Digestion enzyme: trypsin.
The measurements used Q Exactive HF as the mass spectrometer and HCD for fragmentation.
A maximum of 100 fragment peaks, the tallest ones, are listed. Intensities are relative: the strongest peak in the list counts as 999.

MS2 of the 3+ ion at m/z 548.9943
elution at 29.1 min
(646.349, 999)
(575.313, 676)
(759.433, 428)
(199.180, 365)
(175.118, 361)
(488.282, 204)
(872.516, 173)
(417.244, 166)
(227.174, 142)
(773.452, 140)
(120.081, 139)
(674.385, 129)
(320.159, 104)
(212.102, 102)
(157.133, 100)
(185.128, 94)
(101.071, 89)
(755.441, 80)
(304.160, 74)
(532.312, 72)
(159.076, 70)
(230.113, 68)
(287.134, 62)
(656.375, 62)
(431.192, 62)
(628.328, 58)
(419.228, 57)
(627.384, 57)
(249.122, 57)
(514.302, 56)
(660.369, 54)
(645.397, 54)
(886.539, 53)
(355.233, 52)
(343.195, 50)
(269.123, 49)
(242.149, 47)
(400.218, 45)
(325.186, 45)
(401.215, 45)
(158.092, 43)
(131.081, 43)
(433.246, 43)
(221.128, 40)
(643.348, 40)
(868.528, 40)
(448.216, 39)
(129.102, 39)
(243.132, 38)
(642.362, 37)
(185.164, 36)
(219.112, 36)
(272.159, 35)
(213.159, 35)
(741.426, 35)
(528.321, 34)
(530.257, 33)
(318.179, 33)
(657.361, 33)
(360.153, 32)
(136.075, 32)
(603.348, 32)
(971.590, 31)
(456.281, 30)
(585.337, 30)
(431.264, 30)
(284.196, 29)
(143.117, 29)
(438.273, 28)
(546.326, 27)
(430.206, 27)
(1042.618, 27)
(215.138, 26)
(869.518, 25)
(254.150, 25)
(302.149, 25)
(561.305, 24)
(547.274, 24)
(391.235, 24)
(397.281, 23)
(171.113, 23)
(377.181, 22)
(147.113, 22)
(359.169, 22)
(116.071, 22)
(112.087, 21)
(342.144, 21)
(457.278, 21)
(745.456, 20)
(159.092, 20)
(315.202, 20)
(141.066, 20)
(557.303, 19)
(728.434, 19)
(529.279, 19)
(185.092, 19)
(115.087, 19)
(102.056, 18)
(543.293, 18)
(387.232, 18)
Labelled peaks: [(101.071, "immonium Q"), (102.056, "immonium E"), (112.087, "immonium R-17"), (120.081, "immonium F"), (131.081, "internal AS-28"), (141.066, "internal AS-18"), (143.117, "internal AV-28"), (157.133, "internal IA-28"), (158.092, "y1-17"), (159.076, "internal AS"), (171.113, "internal AV"), (175.118, "y1"), (185.128, "internal IA"), (185.164, "internal VL-28"), (199.180, "a2"), (212.102, "internal QT-18"), (213.159, "internal VL"), (215.138, "internal LE-28"), (219.112, "internal FA"), (221.128, "internal TF-28"), (227.174, "b2"), (230.113, "internal QT"), (242.149, "internal LQ"), (243.132, "internal LE"), (249.122, "internal TF"), (254.150, "internal IAS-18"), (272.159, "internal IAS"), (284.196, "internal AVL"), (287.134, "y2-17"), (302.149, "internal TFA-18"), (304.160, "y2"), (318.179, "internal FAV"), (320.159, "internal TFA"), (325.186, "internal LQT-18"), (343.195, "internal LQT"), (355.233, "b3"), (359.169, "internal QTF-18"), (377.181, "internal QTF"), (397.281, "internal AVLI"), (400.218, "y3-17"), (417.244, "y3"), (419.228, "internal TFAV"), (431.264, "internal FAVL"), (438.273, "b4-18"), (448.216, "internal QTFA"), (456.281, "b4"), (488.282, "y4"), (557.303, "y5-18"), (575.313, "y5"), (585.337, "b5-18"), (603.348, "b5"), (646.349, "y6"), (656.375, "b6-18"), (657.361, "b6-17"), (674.385, "b6"), (741.426, "y7-18"), (745.456, "a7"), (755.441, "b7-18"), (759.433, "y7"), (773.452, "b7"), (868.528, "b8-18"), (869.518, "b8-17"), (872.516, "y8"), (886.539, "b8"), (971.590, "y9"), (1042.618, "y10")]
Possible identities:
1) LLQTFAVLIASALER - 99%
Calculated monoisotopic mass: 1643.9610 Da
Error: +0.0 ppm
Bond coverage: 13 of 14
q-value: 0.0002
Order not fixed by the main ion series: none